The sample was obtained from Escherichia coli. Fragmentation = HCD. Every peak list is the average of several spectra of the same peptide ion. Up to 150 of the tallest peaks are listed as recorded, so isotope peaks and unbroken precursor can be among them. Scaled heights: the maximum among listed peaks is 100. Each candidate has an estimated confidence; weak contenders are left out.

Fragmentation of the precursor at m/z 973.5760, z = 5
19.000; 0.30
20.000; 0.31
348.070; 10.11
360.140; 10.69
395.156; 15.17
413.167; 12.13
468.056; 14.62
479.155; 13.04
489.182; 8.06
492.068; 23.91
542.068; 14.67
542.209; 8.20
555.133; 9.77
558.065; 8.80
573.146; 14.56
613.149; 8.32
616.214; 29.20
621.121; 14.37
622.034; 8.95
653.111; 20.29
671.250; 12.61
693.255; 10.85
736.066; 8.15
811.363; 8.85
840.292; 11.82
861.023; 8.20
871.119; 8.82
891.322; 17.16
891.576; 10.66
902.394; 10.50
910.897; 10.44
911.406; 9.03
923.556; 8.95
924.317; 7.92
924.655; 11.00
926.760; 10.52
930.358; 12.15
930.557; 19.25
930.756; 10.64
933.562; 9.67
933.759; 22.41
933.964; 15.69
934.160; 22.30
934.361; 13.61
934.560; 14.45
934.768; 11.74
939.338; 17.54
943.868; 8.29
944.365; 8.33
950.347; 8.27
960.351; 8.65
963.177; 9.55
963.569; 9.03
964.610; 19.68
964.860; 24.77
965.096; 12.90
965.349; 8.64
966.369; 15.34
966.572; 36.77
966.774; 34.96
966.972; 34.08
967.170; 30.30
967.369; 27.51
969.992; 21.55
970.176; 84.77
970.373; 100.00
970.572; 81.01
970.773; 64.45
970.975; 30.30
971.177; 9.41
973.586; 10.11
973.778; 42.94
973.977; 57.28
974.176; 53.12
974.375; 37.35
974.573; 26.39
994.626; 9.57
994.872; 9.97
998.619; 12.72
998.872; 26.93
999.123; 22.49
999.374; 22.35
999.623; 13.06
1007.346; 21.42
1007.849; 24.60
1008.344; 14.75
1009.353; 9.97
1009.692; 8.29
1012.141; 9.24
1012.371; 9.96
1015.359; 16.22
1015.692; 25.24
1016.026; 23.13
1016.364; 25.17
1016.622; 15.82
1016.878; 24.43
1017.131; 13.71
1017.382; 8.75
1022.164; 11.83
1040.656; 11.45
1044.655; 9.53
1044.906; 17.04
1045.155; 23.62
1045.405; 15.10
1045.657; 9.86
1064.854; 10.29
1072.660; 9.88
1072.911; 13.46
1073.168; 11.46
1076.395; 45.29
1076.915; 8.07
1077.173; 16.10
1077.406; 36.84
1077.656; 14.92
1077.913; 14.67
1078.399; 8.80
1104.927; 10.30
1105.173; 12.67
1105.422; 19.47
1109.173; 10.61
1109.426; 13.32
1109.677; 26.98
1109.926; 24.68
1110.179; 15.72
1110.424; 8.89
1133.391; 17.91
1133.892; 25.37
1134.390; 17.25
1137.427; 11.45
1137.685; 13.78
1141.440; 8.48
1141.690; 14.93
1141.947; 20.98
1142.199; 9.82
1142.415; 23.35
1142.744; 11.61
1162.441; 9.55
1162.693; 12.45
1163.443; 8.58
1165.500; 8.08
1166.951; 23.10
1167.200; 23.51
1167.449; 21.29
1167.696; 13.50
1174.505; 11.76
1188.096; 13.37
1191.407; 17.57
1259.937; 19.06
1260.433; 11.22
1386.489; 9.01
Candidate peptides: {"EATEEELAHGHVHGAHDHHHDHDHDGC(+57.02)C(+57.02)GGHGHDHGHEHGGEGC(+57.02)": "60%"}
Peak annotations: 479.155 is y5 | 616.214 is y6 +H | 939.338 is y9 +GHE | 1076.395 is y10 +H | 693.255 is y13²⁺ +GHD | 1007.346 is y19²⁺ | 1064.854 is y20²⁺ +D | 1133.391 is y21²⁺ +H | 1015.359 is y27³⁺ | 933.562 is y42⁵⁺ | 910.897 is b17²⁺ | 413.167 is b4-H2O | 542.209 is b5-H2O | 671.250 is b6-H2O | 970.176 is precursor-NH3⁵⁺ | 973.586 is precursor⁵⁺ | 911.406 is b17²⁺ isotope | 933.759 is y42⁵⁺ isotope | 933.964 is y42⁵⁺ 2nd isotope | 934.160 is y42⁵⁺ 3rd isotope | 970.373 is precursor-NH3⁵⁺ isotope | 970.572 is precursor-NH3⁵⁺ 2nd isotope | 970.773 is precursor-NH3⁵⁺ 3rd isotope | 973.778 is precursor⁵⁺ isotope | 973.977 is precursor⁵⁺ 2nd isotope | 974.176 is precursor⁵⁺ 3rd isotope | 1007.849 is y19²⁺ isotope | 1008.344 is y19²⁺ 2nd isotope | 1015.692 is y27³⁺ isotope | 1016.026 is y27³⁺ 2nd isotope | 1016.364 is y27³⁺ 3rd isotope | 1077.406 is y10 isotope | 1078.399 is y10 2nd isotope | 1133.892 is y21²⁺ isotope | 1134.390 is y21²⁺ 2nd isotope